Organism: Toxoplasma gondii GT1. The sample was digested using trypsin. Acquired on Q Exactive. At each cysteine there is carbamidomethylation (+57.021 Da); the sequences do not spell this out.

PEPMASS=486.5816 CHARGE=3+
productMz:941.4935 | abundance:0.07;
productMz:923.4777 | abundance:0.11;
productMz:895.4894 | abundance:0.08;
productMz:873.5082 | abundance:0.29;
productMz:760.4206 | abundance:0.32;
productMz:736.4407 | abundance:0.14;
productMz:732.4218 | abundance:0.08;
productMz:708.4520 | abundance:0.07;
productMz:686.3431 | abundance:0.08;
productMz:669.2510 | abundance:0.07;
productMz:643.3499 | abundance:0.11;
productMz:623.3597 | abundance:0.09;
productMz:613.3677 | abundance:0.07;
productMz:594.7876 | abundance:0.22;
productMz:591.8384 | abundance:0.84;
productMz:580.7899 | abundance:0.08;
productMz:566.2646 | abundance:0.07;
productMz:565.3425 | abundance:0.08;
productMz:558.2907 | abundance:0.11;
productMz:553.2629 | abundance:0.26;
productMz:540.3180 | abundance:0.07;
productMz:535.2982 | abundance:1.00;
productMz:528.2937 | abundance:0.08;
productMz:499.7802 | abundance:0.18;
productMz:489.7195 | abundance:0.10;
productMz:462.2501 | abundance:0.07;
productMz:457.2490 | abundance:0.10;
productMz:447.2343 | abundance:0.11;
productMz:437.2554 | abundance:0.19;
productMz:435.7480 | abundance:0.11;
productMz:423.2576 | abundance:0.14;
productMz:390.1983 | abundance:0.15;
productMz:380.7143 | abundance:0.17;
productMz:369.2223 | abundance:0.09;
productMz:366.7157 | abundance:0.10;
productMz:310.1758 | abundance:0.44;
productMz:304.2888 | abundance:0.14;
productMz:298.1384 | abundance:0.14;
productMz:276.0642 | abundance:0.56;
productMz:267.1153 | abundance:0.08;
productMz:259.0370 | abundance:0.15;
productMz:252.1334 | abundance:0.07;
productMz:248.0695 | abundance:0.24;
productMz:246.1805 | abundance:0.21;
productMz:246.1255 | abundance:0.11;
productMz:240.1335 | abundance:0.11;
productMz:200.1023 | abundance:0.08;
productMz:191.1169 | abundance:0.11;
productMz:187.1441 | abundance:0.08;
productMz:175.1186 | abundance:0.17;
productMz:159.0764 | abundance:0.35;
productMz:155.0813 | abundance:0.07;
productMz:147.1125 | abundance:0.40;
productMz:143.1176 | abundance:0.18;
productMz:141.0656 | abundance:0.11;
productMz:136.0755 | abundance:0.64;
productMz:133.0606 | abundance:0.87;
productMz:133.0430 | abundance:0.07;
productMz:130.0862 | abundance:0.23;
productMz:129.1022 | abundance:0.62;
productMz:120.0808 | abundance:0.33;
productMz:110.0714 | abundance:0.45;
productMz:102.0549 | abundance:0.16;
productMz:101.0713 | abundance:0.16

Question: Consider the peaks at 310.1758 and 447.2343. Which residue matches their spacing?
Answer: Here the gap is 137.0585, a match for histidine (H) with its residue mass of 137.0589.

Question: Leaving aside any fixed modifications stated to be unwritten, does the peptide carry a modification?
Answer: Negative.

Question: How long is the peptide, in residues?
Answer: Peptide length = 12 residues.

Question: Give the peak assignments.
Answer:
m/z 101.0713: imm(Q)
m/z 110.0714: imm(H)
m/z 129.1022: y1-H2O
m/z 130.0862: y1-NH3
m/z 133.0430: imm(C(cam))
m/z 136.0755: imm(Y)
m/z 147.1125: y1
m/z 200.1023: internal AQ
m/z 248.0695: a2
m/z 276.0642: b2
m/z 310.1758: y2
m/z 435.7480: y7(2+)
m/z 447.2343: y3
m/z 499.7802: y8(2+)
m/z 528.2937: y4-H2O
m/z 535.2982: y9(2+)
m/z 566.2646: b10-NH3(2+)
m/z 591.8384: y10(2+)
m/z 643.3499: y5

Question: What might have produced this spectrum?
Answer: DCIAQARPVHYK
Chance of being right: 0.99
Lower-ranked matches: nothing close

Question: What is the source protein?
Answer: Alanine--tRNA ligase (TGGT1_219540, S7WHV1), residues 974 to 985.